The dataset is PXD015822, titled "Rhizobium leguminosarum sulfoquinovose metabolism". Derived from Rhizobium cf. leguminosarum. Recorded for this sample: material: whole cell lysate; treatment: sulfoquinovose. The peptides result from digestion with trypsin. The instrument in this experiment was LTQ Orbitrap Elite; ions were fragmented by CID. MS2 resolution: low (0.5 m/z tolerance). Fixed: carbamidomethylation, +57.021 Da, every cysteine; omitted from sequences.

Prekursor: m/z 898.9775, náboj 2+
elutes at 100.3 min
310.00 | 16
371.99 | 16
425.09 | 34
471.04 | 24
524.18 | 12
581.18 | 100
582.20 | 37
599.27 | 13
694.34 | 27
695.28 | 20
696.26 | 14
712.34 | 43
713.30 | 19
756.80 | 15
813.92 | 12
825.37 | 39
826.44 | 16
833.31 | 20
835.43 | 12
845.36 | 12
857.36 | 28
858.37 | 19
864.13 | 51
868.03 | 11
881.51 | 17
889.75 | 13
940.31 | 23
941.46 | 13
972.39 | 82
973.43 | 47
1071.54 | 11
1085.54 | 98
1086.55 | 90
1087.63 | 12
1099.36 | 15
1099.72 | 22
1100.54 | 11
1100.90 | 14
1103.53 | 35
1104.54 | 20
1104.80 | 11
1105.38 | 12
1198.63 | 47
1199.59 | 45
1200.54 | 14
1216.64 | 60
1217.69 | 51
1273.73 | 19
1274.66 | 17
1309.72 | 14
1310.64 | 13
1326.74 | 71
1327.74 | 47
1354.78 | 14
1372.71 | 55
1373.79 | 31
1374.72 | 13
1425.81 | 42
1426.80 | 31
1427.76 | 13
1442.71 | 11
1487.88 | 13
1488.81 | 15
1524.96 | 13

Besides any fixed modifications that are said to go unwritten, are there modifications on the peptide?
No, there is none to report.

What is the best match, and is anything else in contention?
SGQVVQILDYIGVDYK - firm

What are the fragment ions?
310.00 -> y2; 425.09 -> y3; 524.18 -> y4; 581.18 -> y5; 582.20 -> y5 M+1; 599.27 -> b6; 694.34 -> y6 or b7-H2O; 712.34 -> b7; 713.30 -> b7 M+1; 825.37 -> b8; 826.44 -> b8 M+1; 857.36 -> y7; 858.37 -> y7 M+1; 889.75 -> precursor-H2O(2+); 972.39 -> y8; 973.43 -> y8 M+1; 1085.54 -> y9; 1103.53 -> b10; 1104.54 -> b10 M+1; 1198.63 -> y10; 1199.59 -> y10 M+1; 1216.64 -> b11; 1217.69 -> b11 M+1; 1273.73 -> b12; 1274.66 -> b12 M+1; 1326.74 -> y11; 1327.74 -> y11 M+1; 1354.78 -> b13-H2O; 1372.71 -> b13; 1373.79 -> b13 M+1; 1425.81 -> y12; 1426.80 -> y12 M+1

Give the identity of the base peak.
The annotation at m/z 581.18 is y5, which stands for the last 5 residues (GVDYK), charge 1+.

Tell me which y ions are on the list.
y2, y3, y4, y5, y7, y8, y9, y10, y11 and y12.

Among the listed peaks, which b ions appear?
b6, b7, b8, b10, b11, b12 and b13.

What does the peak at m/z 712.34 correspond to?
The ion b7 accounts for m/z 712.34: the first 7 residues (SGQVVQI), charge 1+.